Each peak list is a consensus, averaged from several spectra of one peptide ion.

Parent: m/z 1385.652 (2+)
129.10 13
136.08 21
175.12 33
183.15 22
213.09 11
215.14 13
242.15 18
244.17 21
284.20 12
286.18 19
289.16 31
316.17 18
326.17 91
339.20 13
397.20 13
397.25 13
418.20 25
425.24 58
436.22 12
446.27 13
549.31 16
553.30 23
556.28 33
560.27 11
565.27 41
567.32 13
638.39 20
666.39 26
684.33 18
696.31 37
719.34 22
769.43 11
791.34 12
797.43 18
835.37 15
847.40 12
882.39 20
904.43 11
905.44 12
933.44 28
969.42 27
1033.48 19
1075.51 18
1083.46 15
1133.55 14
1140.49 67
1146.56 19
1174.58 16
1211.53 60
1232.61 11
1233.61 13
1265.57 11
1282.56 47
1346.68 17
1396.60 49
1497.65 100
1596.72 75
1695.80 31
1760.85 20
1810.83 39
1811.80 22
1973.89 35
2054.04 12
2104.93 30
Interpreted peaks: y13 at 1497.65 | PLD internal at 326.17 | y14 at 1596.72 | y9 at 1140.49 | y10 at 1211.53 | PLDV internal at 425.24 | y12 at 1396.60 | y11 at 1282.56 | y4 at 565.27 | y16 at 1810.83 | y5 at 696.31 | y17 at 1973.89 | y1 at 175.12 | PLDVM internal at 556.28 | y2 at 289.16 | y15 at 1695.80 | y18 at 2104.93 | y7 at 969.42 | b7 at 666.39 | y3 at 418.20 | PLDVMY internal at 719.34 | y16 M+1 at 1811.80 | Imm-Y at 136.08 | a7 at 638.39 | y6 at 882.39 | b3 at 242.15 | b8 at 797.43 | b10 at 1075.51 | b6-H2O at 549.31 | b11 at 1174.58 | y8 at 1083.46 | b4 at 339.20 | b6 at 567.32 | a8 at 769.43
Candidate: AGIPLDVMYDVVTNAAGNSWMFENR (99%)
Modifications: none
Theoretical neutral mass: 2769.2891 Da
Share of listed intensity explained: 72%
Cleavages seen: 21 of 24
Protein: L-threonate dehydrogenase (ltnD, Q46888)
Residues: 202-226

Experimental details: Sampled organism(s): Escherichia coli. Method used for fragmentation: HCD.